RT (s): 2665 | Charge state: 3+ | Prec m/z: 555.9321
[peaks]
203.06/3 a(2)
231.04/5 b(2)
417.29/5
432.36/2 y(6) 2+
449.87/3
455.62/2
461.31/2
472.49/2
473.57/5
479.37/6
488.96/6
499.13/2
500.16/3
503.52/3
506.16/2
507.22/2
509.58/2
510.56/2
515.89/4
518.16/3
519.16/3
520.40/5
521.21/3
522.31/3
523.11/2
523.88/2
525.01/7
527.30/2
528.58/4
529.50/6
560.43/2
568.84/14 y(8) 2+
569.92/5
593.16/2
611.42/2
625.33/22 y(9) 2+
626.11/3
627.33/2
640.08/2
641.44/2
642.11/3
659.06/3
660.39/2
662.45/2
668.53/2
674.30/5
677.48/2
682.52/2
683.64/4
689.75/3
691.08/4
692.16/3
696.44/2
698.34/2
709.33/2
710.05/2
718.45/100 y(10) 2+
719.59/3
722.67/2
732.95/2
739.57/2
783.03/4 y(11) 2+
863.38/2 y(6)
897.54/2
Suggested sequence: TEWLC[+57.0215]LNC[+57.0215]QTK[+57.0215]R, probability 70%; else anything else, probability 30%
Precursor neutral mass: 1664.774 Da

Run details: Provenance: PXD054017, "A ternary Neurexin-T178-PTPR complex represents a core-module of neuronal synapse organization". The study's record names Mus musculus and Rattus norvegicus. Recorded for this sample: material: brain membrane fraction; treatment: affinity purification with anti-RTN4R; method: Orbitrap Elite, CID top10. Protease: trypsin. The fragment scans are low resolution (about ±0.5 m/z).